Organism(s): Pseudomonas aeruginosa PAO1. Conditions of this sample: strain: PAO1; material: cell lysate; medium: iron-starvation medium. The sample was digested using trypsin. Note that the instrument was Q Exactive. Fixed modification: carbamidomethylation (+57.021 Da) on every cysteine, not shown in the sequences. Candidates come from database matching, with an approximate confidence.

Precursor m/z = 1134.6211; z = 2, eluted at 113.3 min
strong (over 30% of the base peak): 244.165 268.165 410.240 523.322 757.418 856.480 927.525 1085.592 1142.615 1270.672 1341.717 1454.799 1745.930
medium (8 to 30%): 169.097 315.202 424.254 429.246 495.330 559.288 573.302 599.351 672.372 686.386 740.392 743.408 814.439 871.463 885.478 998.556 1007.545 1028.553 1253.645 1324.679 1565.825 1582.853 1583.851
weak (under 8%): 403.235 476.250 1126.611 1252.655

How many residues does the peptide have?
24 residues.

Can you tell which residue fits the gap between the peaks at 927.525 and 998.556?
The gap amounts to 71.031; the matching residue is alanine (A) at residue mass 71.037.

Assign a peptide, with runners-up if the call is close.
AALPAVYQLAQGGTAVGTGLNAPK - 0.99

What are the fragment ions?
y13	1142.62
y8	757.42
b14	1341.72
b9	927.53
y18	1745.93
y16	1454.80
y14	1270.67
int(PAV)	268.17
y2	244.17
b6	523.32
y12	1085.59
y9	856.48
y14-NH3	1253.65
b8	814.44
b10	998.56
int(PAVYQL)	672.37
int(PA)	169.10
y17 iso1	1583.85
y6	599.35
y17	1582.85
b14-NH3	1324.68
b5	424.25
y3	315.20
int(PAVYQ)	559.29
b7	686.39
y17-NH3	1565.83
y4	429.25
y8-NH3	740.39
a6	495.33
int(YQLA)	476.25
y14-H2O	1252.66

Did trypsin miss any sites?
No, none.

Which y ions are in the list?
y2, y3, y4, y6, y8, y9, y12, y13, y14, y16, y17 and y18.